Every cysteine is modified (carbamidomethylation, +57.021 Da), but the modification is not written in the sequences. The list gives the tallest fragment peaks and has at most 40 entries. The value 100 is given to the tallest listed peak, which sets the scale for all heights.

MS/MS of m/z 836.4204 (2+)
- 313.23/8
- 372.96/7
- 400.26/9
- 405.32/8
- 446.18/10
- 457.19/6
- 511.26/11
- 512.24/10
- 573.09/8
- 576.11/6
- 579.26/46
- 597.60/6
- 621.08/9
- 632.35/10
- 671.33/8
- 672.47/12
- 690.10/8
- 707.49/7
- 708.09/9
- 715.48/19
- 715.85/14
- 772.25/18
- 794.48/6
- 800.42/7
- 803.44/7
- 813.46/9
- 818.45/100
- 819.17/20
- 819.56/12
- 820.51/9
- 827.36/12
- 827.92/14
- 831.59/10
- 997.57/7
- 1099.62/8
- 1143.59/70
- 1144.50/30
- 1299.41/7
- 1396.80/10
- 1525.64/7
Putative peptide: LEGTQPSKPLSEEEK, near certain
PTMs: none
Error: -6.0 ppm
Explained intensity: 33%
Backbone bonds with an ion: 7 of 14
Neutral mass: 1670.826 Da
Fragment ions: 405.32 = y_3, 511.26 = b_5-H2O, 621.08 = y_5, 715.48 = y_13^2, 813.46 = y_7-H2O or a_8, 827.36 = prec-H2O^2, 831.59 = y_7, 1143.59 = y_10, 1144.50 = y_10 isotope, 1396.80 = b_13, 1525.64 = b_14

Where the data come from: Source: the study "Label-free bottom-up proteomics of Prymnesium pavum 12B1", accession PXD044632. The sample was taken from Prymnesium parvum. Conditions of this sample: strain: 12B1; material: lyophilized cell pellet; extract: tryptic peptides (urea/SDS lysate). Protein cleavage by trypsin. The spectra come from Orbitrap Fusion, and fragmentation was by CID. Low-resolution MS/MS; allow 0.5 m/z on fragment masses.